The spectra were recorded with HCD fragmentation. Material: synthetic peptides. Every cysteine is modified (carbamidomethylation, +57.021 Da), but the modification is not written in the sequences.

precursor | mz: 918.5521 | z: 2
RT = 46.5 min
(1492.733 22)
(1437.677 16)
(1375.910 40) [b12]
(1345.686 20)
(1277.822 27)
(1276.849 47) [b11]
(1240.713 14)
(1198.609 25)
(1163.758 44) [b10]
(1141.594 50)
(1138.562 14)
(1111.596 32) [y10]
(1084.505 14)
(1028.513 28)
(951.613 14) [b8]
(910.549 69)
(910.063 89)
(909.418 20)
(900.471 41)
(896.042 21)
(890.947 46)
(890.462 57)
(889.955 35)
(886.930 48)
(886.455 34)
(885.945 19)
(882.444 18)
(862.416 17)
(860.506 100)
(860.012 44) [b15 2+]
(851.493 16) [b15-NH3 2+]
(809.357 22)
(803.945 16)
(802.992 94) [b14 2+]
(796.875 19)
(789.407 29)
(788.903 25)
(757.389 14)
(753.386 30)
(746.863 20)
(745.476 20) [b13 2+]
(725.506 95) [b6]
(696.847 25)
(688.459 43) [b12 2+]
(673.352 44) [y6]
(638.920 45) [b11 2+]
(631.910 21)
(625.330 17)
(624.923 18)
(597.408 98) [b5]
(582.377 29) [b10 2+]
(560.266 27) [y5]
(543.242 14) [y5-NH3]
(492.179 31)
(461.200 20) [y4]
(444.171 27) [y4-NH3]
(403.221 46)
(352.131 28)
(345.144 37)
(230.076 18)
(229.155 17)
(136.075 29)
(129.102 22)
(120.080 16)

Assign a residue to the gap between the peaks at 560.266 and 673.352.
Between the peaks lies a gap of 113.086, matching leucine or isoleucine (L/I), for which the residue mass is 113.084.

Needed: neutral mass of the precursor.
It comes to 1835.090 Da, via (m/z − 1.00728) × 2.

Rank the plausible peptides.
{"RLTLIKPELVIVNDNV": "very strong"}

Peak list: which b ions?
b5, b6, b8, b10, b11, b12, b13, b14 and b15.

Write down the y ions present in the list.
y4, y5, y6 and y10.

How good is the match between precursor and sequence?
The calculated m/z equals 918.5513; accordingly, the error equals +0.9 ppm.

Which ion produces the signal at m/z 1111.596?
m/z 1111.596, ion y10, the last 10 residues (PELVIVNDNV), charge 1+.